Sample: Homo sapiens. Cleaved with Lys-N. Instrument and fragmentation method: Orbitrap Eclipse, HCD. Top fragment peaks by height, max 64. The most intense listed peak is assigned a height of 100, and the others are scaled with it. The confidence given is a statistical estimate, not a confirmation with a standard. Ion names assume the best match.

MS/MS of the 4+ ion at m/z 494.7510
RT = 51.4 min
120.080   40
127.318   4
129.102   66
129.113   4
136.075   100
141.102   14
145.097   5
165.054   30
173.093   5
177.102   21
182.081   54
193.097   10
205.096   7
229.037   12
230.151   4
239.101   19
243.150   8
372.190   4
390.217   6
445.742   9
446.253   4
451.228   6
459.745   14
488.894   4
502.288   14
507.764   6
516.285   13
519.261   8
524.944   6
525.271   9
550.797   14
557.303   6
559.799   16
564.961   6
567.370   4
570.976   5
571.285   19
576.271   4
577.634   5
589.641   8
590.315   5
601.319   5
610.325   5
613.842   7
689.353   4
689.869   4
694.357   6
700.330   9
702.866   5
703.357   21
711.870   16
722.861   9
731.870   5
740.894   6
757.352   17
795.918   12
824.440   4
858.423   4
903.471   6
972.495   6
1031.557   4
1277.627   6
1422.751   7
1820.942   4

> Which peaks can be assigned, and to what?
136.075 Y immonium
182.081 y1
120.080 F immonium
177.102 internal GF-CO
703.357 b13^2
239.101 y2
571.285 y5
757.352 y7
559.799 b10^2
459.745 b8^2
550.797 b10-H2O^2
516.285 b9^2
795.918 b15^2
700.330 y6
205.096 internal GF
451.228 b8-NH3^2
507.764 b9-NH3^2
694.357 b13-H2O^2
601.319 b11-H2O^2
173.093 internal TA
610.325 b11^2
145.097 internal TA-CO
372.190 internal GEKG
1031.557 b9
230.151 b2
129.113 R immonium

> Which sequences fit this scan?
1. KTAENFRALSTGEKGFGY: 99%

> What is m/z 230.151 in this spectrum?
The peak at m/z 230.151 belongs to b2, i.e. the first 2 residues (KT), charge 1+.

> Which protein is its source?
Peptidyl-prolyl cis-trans isomerase A (PPIA, P62937), residues 31 to 48.

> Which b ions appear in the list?
b2, b8, b9, b10, b11, b13 and b15.